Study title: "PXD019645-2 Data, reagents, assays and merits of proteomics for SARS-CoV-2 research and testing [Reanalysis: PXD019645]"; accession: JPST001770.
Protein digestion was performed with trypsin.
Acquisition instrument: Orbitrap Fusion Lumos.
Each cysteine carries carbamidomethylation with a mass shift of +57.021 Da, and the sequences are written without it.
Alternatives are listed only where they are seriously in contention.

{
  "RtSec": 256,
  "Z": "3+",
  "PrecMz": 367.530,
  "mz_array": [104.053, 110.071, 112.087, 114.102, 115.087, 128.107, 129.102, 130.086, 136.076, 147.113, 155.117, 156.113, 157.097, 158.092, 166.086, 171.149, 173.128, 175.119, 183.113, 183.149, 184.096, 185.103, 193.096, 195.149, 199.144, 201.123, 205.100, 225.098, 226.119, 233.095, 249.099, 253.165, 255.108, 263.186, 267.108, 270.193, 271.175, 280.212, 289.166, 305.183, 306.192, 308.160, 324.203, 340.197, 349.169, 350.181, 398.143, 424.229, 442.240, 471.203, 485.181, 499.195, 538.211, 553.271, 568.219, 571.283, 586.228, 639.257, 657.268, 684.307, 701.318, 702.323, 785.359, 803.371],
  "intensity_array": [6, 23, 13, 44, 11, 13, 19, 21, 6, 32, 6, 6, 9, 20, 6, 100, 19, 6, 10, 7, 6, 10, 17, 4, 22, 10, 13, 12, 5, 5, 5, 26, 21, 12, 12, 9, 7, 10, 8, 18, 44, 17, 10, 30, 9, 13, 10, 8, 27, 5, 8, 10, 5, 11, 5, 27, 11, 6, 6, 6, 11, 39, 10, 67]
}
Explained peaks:
104.053	imm. M
110.071	imm. H
129.102	y1-H2O
130.086	y1-NH3
147.113	y1
171.149	a2
199.144	b2
201.123	y2-NH3
205.100	internal TM-CO
225.098	internal HS
233.095	internal TM
249.099	internal EH-H2O
267.108	internal EH
305.183	y3
424.229	y4-H2O
442.240	y4
485.181	internal MEHS
499.195	internal TMEH
553.271	y5-H2O
571.283	y5
684.307	y6-H2O
702.323	y6
785.359	y7-H2O
803.371	y7
Rank 1: VVVTMEHSAK
Est. probability: 0.99
Lower-ranked matches: none
Elemental formula: C47H81N13O15S | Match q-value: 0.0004 | Observed mass: 1099.568 Da | Residues whose order the peaks leave open: S8-A9